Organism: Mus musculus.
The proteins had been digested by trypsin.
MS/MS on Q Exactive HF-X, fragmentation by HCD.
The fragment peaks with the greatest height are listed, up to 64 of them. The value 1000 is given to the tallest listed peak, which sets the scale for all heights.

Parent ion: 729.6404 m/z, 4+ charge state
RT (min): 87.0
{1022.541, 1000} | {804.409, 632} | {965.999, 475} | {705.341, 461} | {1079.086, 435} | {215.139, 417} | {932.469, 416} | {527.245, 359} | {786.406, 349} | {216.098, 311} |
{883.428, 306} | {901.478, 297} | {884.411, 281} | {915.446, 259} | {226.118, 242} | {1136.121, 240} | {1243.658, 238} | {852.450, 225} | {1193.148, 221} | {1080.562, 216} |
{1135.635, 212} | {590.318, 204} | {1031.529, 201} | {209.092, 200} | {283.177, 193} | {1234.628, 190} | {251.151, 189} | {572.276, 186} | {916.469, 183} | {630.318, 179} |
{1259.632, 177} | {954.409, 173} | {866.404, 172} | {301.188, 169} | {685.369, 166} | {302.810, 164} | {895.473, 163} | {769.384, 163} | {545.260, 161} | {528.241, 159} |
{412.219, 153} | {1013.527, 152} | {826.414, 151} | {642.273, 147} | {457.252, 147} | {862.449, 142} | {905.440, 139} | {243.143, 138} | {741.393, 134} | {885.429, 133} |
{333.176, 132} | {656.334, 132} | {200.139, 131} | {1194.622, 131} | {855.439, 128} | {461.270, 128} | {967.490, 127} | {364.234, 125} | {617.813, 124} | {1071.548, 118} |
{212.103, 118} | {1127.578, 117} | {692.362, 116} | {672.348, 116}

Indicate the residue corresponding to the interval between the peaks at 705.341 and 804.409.
Spacing 99.068 -> valine (V), residue mass 99.068.

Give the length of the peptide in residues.
The peptide is 26 residues long.

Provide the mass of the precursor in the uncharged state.
2914.532 Da; that is (m/z − 1.00728) times 4.

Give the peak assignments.
y3 +GEK 333.176
y4 +K 461.270
y5 +E 590.318
y6 +D 705.341
y7 +V 804.409
y8 +Q 932.469
y9 +V 1031.529
y11 +PM 1259.632
y11^2 630.318
y16^2 901.478
y17^2 +E 965.999
y18^2 +L 1022.541
y19^2 +I 1079.086
y20^2 +L 1135.635
y21^2 +D 1193.148
y22^2 +T 1243.658
b2 +LT 215.139
y7-H2O 786.406
y8-NH3 915.446
y9-H2O 1013.527
b4-H2O 412.219
b8-NH3 855.439
internal TN 216.098

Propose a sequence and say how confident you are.
LTTNTDLILEVLRSSPMVQVDEKGEK (secure, 99%)

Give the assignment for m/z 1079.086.
The peak at m/z 1079.086 belongs to y19^2, i.e. the last 19 residues (ILEVLRSSPMVQVDEKGEK), charge 2+.

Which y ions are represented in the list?
y3, y4, y5, y6, y7, y8, y9, y11, y16, y17, y18, y19, y20, y21 and y22.